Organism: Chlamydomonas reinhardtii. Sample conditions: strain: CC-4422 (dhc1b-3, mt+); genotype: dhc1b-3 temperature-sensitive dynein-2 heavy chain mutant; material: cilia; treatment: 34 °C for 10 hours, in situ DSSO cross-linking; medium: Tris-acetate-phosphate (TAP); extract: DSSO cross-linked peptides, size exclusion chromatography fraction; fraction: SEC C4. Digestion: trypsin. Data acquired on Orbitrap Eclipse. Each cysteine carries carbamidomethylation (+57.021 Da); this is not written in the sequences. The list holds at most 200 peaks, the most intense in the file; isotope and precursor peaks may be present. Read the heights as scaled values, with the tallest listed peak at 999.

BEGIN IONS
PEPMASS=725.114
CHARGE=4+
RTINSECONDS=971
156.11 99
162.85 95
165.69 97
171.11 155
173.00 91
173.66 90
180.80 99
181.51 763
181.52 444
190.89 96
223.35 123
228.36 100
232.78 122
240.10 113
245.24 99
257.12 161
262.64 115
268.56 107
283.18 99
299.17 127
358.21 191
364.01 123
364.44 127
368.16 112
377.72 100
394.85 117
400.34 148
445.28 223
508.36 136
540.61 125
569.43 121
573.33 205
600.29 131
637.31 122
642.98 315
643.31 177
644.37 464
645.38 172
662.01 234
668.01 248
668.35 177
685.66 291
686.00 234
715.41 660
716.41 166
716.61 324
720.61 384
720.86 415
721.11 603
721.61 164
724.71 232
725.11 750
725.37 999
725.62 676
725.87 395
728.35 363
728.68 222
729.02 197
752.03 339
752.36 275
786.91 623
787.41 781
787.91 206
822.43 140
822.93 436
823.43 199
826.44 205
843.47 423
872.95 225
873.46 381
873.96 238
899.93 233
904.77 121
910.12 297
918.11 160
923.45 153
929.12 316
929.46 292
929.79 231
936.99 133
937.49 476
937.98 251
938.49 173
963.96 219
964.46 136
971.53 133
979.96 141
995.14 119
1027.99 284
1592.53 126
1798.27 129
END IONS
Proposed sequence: LGSEQLQQHQQHQQQQQQAAQGQLK
Chance of being right: 0.90
Close rivals: none
Chemical formula: C119H193N43O42
Theoretical neutral mass: 2896.4288 Da
Share of listed intensity explained: 48%
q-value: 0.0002
Protein: Glutamine amidotransferase type-2 domain-containing protein (CHLRE_09g391171v5, A0A2K3DE63)
Observed mass: 2896.427 Da
Annotation: y4 445.28, y5 573.33, y6 644.37, y7 715.41, y7++ 358.21, y8 843.47, y9 971.53, b2 171.11, b15++ 899.93, b15+++ 600.29, b16++ 963.96, b16+++ 642.98, b17++ 1027.99, b17+++ 685.66, b18+++ 728.35, b19+++ 752.03, y8-NH3 826.44, prec-H2O++++ 720.61, prec-NH3++++ 720.86, prec++++ 725.11, int(AQG) 257.12, int(GQL) 299.17, b16+++ isotope 643.31, y6 isotope 645.38, b17+++ isotope 686.00, y7 isotope 716.41, prec-NH3++++ isotope 721.11, prec++++ isotope 725.37, prec++++ 2nd isotope 725.62, prec++++ 3rd isotope 725.87, b18+++ isotope 728.68, b18+++ 2nd isotope 729.02, b19+++ isotope 752.36, b16++ isotope 964.46